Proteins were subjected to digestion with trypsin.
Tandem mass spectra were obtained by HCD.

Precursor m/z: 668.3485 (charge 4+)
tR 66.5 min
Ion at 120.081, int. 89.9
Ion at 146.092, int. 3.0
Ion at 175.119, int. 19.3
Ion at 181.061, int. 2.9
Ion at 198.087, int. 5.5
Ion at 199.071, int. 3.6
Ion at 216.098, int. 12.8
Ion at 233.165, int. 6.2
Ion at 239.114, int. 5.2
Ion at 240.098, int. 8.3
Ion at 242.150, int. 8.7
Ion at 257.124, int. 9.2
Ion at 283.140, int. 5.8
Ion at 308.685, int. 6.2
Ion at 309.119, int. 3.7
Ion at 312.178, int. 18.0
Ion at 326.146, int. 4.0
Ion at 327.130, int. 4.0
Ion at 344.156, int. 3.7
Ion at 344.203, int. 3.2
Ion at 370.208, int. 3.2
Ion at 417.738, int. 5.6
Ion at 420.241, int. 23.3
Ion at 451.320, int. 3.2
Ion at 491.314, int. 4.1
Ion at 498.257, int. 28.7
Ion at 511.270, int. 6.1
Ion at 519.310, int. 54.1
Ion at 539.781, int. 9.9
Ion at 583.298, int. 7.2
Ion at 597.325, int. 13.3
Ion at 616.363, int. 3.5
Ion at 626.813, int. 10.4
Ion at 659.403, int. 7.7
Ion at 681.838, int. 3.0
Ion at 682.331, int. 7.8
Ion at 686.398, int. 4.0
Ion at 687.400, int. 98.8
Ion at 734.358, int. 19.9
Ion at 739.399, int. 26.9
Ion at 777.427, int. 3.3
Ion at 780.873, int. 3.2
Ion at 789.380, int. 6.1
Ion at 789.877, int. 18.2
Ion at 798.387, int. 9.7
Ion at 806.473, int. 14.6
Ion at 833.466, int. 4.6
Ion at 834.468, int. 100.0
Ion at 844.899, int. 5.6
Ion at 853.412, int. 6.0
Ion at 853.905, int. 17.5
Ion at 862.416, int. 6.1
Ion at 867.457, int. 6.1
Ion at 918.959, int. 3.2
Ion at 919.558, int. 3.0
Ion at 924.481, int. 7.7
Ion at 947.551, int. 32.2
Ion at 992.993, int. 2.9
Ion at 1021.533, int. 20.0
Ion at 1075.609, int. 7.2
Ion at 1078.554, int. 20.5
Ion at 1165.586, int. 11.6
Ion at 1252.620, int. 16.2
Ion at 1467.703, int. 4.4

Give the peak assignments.
120.081 is immonium F, 175.119 is y_1, 198.087 is QS-H2O internal, 216.098 is QS internal, 242.150 is LQ internal, 257.124 is QQ internal, 283.140 is PGQ internal, 312.178 is y_2, 326.146 is QQS-H2O internal, 344.156 is QQS internal, 370.208 is y_6++, 420.241 is b_1, 491.314 is a_2, 498.257 is y_3, 511.270 is y_9++, 519.310 is b_2, 539.781 is y_10++, 583.298 is y_11++, 597.325 is y_4, 616.363 is b_3, 626.813 is y_12++, 659.403 is a_4, 681.838 is y_13-H2O++, 682.331 is y_13-NH3++, 687.400 is b_4, 734.358 is y_14++, 739.399 is y_6, 789.380 is y_15-H2O++, 789.877 is y_15-NH3++, 798.387 is y_15++, 806.473 is a_5, 834.468 is b_5, 853.412 is y_16-H2O++, 853.905 is y_16-NH3++, 862.416 is y_16++, 867.457 is y_7, 918.959 is y_17++, 919.558 is a_6, 924.481 is y_8, 947.551 is b_6, 1021.533 is y_9, 1075.609 is b_7, 1078.554 is y_10, 1165.586 is y_11, 1252.620 is y_12, 1467.703 is y_14

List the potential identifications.
(tmtpro)-DVPAFLQQSQSSGPGQAAVWHR (confident, 99%)

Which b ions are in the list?
b1, b2, b3, b4, b5, b6 and b7.

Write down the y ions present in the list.
y1, y2, y3, y4, y6, y7, y8, y9, y10, y11, y12, y14, y15, y16 and y17.

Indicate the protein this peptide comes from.
26S proteasome non-ATPase regulatory subunit 13 (Psmd13, Q9WVJ2), residues 3 to 24.